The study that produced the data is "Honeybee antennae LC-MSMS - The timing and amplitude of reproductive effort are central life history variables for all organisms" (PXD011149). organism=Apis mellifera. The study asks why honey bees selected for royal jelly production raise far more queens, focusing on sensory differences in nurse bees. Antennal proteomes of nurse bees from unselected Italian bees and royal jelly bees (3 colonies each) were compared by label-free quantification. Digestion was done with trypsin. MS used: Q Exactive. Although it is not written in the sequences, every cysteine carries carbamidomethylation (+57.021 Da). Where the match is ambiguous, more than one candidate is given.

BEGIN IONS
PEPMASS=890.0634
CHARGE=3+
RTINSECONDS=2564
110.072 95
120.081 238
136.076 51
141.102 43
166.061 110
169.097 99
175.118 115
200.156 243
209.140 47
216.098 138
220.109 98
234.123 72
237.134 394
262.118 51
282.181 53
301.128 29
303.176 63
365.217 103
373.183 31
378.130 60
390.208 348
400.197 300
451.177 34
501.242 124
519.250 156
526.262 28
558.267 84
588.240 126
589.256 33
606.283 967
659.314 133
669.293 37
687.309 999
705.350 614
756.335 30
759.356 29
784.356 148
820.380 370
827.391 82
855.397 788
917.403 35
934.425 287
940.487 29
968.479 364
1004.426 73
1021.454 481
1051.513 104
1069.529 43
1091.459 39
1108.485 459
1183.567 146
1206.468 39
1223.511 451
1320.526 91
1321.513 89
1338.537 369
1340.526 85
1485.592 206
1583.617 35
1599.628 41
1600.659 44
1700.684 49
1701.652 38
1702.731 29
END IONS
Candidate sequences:
- VHYTGEPALTNFDDSSNDVSESQR 0.99
Mods: none; Calculated mass: 2667.1685 Da; Mass error: -0.0 ppm; Bonds covered: 22 of 23; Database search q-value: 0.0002; From protein: Protein lethal(2)essential for life (724449, A0A7M7G737)
Ions assigned: y1+ = 175.118 | y2+ = 303.176 | y3+ = 390.208 | y4+ = 519.250 | y5+ = 606.283 | y6+ = 705.350 | y7+ = 820.380 | y8+ = 934.425 | y9+ = 1021.454 | y10+ = 1108.485 | y11+ = 1223.511 | y12+ = 1338.537 | y13+ = 1485.592 | y15+ = 1700.684 | b2+ = 237.134 | b3+ = 400.197 | b4+ = 501.242 | b5+ = 558.267 | b6+ = 687.309 | b7+ = 784.356 | b8+ = 855.397 | b9+ = 968.479 | b10+ = 1069.529 | b11+ = 1183.567 | y3-NH3+ = 373.183 | y5-NH3+ = 589.256 | y9-NH3+ = 1004.426 | y10-NH3+ = 1091.459 | y12-H2O+ = 1320.526 | y12-NH3+ = 1321.513 | b6-H2O+ = 669.293 | b10-H2O+ = 1051.513 | b10-H2O++ = 526.262 | a2+ = 209.140 | a6+ = 659.314 | a9+ = 940.487 | internal PA-CO = 141.102 | internal PA = 169.097 | internal TN = 216.098 | internal NF-CO = 234.123 | internal NF = 262.118 | internal PAL = 282.181 | internal HY = 301.128 | internal FDD = 378.130 | internal YTGE = 451.177 | H immonium = 110.072 | F immonium = 120.081 | Y immonium = 136.076